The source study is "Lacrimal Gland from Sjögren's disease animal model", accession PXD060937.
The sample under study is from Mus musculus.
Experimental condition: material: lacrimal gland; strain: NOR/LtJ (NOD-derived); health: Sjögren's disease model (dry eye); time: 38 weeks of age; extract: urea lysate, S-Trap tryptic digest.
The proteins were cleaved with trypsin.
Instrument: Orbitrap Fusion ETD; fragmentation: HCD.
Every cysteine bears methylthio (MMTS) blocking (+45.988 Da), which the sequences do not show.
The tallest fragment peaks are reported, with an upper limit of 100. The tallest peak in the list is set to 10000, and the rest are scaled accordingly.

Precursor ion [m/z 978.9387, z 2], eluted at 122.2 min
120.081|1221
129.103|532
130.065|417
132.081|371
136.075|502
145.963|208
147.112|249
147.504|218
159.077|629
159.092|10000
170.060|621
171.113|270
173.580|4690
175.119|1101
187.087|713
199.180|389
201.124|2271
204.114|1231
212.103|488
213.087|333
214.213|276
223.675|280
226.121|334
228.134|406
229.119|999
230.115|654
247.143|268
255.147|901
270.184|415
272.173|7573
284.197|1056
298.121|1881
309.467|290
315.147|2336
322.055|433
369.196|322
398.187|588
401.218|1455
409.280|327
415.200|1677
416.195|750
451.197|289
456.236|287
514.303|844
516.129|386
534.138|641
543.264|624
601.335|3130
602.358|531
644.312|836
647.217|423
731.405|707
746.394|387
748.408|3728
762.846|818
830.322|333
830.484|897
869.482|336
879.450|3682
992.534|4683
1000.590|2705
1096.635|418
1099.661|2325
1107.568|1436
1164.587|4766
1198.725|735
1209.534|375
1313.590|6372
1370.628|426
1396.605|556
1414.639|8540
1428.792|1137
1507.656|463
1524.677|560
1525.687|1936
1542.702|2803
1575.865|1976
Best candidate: DLWQTCGDLMFSLEPR
Confidence: 99%
Mods: only the fixed ones | Chemical formula: C85H129N21O26S3 | Precursor error: +2.5 ppm | Intensity explained: 70% | Precursor neutral mass: 1955.863 Da | Order not fixed by the main ion series: D1-L2
Annotated peaks:
Imm-F 120.081
Imm-W 159.092
y1 175.119
a2 201.124
int QT-H2O 212.103
b2 229.119
int QT 230.115
y2-NH3 255.147
y2 272.173
int WQ 315.147
int CGD 322.055
int WQT-H2O 398.187
y3 401.218
b3 415.200
int WQT 416.195
y4 514.303
b4 543.264
y5 601.335
b5 644.312
y6 748.408
y13-H2O++ 762.846
y7 879.450
y8 992.534
y9 1107.568
y10 1164.587
y11 1313.590
y12-H2O 1396.605
y12 1414.639
y13-H2O 1524.677
y13-NH3 1525.687
y13 1542.702